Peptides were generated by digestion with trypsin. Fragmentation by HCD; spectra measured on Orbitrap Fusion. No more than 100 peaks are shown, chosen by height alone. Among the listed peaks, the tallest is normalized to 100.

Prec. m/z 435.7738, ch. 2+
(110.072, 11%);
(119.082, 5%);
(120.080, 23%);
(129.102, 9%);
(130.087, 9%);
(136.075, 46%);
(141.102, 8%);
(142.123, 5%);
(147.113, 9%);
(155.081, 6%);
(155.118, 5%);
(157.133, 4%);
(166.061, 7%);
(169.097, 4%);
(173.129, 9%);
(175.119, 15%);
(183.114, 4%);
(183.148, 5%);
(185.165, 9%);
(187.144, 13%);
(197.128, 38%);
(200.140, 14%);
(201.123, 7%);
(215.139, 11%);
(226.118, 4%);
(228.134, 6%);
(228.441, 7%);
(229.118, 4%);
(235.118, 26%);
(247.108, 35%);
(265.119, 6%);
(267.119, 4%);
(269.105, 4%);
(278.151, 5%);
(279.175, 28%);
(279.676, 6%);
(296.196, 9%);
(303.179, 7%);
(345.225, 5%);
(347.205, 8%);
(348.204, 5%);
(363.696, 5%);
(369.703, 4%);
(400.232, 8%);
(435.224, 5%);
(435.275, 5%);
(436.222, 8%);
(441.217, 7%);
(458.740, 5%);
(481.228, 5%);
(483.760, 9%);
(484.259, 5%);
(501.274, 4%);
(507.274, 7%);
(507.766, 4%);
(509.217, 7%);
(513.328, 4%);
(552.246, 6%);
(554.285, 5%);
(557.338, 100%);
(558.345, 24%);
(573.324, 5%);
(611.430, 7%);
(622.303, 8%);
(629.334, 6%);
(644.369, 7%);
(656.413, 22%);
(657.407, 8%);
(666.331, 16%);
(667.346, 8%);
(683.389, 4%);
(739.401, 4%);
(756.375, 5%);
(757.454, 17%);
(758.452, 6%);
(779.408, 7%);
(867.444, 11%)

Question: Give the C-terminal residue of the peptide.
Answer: Arginine, i.e. R.

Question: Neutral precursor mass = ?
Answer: The value is 869.533 Da, the product of (m/z − 1.00728) and 2.

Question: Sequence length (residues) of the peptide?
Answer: 8 amino acid residues.

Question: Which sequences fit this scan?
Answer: ITVPIATR, probability 0.95

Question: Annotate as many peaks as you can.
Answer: 175.119 is y_1, 187.144 is a_2, 197.128 is b_2-H2O, 215.139 is b_2, 279.175 is y_5^2, 279.676 is y_5^2 iso1, 296.196 is b_3-H2O, 347.205 is y_3, 557.338 is y_5, 558.345 is y_5 iso1, 656.413 is y_6, 757.454 is y_7, 758.452 is y_7 iso1